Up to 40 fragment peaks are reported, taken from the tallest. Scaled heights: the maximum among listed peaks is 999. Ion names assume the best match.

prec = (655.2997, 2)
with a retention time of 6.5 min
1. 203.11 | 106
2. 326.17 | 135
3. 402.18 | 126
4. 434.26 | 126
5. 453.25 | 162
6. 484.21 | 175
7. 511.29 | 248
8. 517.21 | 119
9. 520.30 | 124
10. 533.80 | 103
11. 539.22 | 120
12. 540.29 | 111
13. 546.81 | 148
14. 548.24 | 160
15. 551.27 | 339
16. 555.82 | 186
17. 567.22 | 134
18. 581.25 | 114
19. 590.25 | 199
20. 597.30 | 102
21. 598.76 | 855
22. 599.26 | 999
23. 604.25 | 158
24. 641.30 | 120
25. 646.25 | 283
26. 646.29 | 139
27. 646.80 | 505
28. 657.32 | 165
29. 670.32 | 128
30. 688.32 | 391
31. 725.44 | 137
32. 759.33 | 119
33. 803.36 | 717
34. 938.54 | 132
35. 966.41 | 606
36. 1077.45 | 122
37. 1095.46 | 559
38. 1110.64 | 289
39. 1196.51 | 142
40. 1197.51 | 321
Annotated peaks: 551.27 [y5+], 688.32 [y6+], 803.36 [y7+], 402.18 [y7++], 966.41 [y8+], 1095.46 [y9+], 548.24 [y9++], 1196.51 [y10+], 598.76 [y10++], 759.33 [b6+], 670.32 [y6-H2O+], 1077.45 [y9-H2O+], 539.22 [y9-H2O++], 590.25 [y10-NH3++], 326.17 [b3-H2O+], 604.25 [b5-H2O+], 646.29 [precursor-H2O++], 646.80 [precursor-NH3++], 517.21 [internal YDHT], 599.26 [y10++ isotope]
Match: ITEYDHTESSK - secure, 99%
Modified residues: none
Molecular formula: C55H84N14O23
Calculated monoisotopic mass: 1308.5834 Da
Share of listed intensity explained: 67%
Backbone bonds with an ion: 6 of 10

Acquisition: The sample material stems from Adineta vaga. Recorded for this sample: material: whole animal soluble protein extract. Peptides were produced with trypsin as the protease. Run on timsTOF Pro.